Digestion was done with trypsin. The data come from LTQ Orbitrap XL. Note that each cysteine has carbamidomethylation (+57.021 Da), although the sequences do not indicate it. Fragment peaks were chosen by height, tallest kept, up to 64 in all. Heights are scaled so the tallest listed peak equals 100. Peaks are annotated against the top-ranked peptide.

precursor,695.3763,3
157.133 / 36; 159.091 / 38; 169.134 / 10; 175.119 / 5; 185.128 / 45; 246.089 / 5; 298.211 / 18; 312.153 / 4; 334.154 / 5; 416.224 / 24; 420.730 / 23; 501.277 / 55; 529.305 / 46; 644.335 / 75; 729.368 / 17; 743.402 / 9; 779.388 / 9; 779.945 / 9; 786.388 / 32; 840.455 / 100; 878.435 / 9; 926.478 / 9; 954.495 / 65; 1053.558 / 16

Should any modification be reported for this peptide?
Nope.

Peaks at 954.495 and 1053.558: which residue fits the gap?
The difference is 99.063, which corresponds to valine (V), residue mass 99.068.

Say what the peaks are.
840.455 y8; 644.335 y6; 954.495 y9; 529.305 y5; 185.128 b2; 159.091 W immonium; 157.133 a2; 416.224 y4; 420.730 y8^2; 298.211 b3; 1053.558 y10; 743.402 y7; 334.154 internal-FW; 175.119 y1; 312.153 internal-PVD

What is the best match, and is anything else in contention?
ALLASEIFWVNPVDLGSPR
Estimated probability: 99%

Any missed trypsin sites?
None present.